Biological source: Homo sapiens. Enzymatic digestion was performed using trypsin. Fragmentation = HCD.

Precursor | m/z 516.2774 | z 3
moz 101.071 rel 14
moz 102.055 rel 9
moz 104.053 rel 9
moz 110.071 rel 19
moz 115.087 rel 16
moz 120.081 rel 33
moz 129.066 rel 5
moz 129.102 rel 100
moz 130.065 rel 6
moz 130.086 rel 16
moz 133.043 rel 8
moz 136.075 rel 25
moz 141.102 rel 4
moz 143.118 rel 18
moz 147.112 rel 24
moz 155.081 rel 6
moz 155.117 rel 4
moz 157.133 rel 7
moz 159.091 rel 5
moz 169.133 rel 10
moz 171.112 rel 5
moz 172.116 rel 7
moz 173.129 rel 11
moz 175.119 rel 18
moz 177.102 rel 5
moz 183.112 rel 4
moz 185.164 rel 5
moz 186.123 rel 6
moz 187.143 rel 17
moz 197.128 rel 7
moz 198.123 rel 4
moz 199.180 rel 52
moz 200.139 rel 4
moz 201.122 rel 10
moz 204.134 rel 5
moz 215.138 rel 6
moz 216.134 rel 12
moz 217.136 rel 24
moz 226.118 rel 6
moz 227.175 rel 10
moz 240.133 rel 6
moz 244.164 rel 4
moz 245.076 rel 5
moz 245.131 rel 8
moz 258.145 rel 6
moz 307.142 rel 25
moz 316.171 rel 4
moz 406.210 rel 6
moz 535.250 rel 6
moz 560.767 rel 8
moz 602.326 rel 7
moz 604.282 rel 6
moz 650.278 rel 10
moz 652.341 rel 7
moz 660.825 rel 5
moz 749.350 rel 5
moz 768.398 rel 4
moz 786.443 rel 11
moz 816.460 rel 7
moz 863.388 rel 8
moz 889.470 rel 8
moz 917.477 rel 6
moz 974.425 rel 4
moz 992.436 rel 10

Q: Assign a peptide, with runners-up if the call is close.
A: LILSKENVDEVC[+57.0215]K
Match confidence: near certain, 99%

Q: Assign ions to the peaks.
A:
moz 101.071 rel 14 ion unassigned
moz 102.055 rel 9 ion imm. E
moz 104.053 rel 9 ion unassigned
moz 110.071 rel 19 ion unassigned
moz 115.087 rel 16 ion unassigned
moz 120.081 rel 33 ion unassigned
moz 129.066 rel 5 ion unassigned
moz 129.102 rel 100 ion y1-18
moz 130.065 rel 6 ion unassigned
moz 130.086 rel 16 ion y1-17
moz 133.043 rel 8 ion imm. C(cam)
moz 136.075 rel 25 ion unassigned
moz 141.102 rel 4 ion unassigned
moz 143.118 rel 18 ion unassigned
moz 147.112 rel 24 ion y1
moz 155.081 rel 6 ion unassigned
moz 155.117 rel 4 ion unassigned
moz 157.133 rel 7 ion unassigned
moz 159.091 rel 5 ion unassigned
moz 169.133 rel 10 ion unassigned
moz 171.112 rel 5 ion unassigned
moz 172.116 rel 7 ion unassigned
moz 173.129 rel 11 ion unassigned
moz 175.119 rel 18 ion unassigned
moz 177.102 rel 5 ion unassigned
moz 183.112 rel 4 ion unassigned
moz 185.164 rel 5 ion unassigned
moz 186.123 rel 6 ion unassigned
moz 187.143 rel 17 ion unassigned
moz 197.128 rel 7 ion unassigned
moz 198.123 rel 4 ion unassigned
moz 199.180 rel 52 ion a2
moz 200.139 rel 4 ion unassigned
moz 201.122 rel 10 ion unassigned
moz 204.134 rel 5 ion unassigned
moz 215.138 rel 6 ion unassigned
moz 216.134 rel 12 ion unassigned
moz 217.136 rel 24 ion unassigned
moz 226.118 rel 6 ion unassigned
moz 227.175 rel 10 ion b2
moz 240.133 rel 6 ion unassigned
moz 244.164 rel 4 ion unassigned
moz 245.076 rel 5 ion unassigned
moz 245.131 rel 8 ion unassigned
moz 258.145 rel 6 ion unassigned
moz 307.142 rel 25 ion y2
moz 316.171 rel 4 ion unassigned
moz 406.210 rel 6 ion y3
moz 535.250 rel 6 ion y4
moz 560.767 rel 8 ion y9^2+
moz 602.326 rel 7 ion unassigned
moz 604.282 rel 6 ion y10^2+
moz 650.278 rel 10 ion y5
moz 652.341 rel 7 ion unassigned
moz 660.825 rel 5 ion y11^2+
moz 749.350 rel 5 ion y6
moz 768.398 rel 4 ion unassigned
moz 786.443 rel 11 ion unassigned
moz 816.460 rel 7 ion unassigned
moz 863.388 rel 8 ion y7
moz 889.470 rel 8 ion unassigned
moz 917.477 rel 6 ion unassigned
moz 974.425 rel 4 ion y8-18
moz 992.436 rel 10 ion y8

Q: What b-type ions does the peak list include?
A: b2.

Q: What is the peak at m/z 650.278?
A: m/z 650.278: y5, the last 5 residues (DEVCK), charge 1+.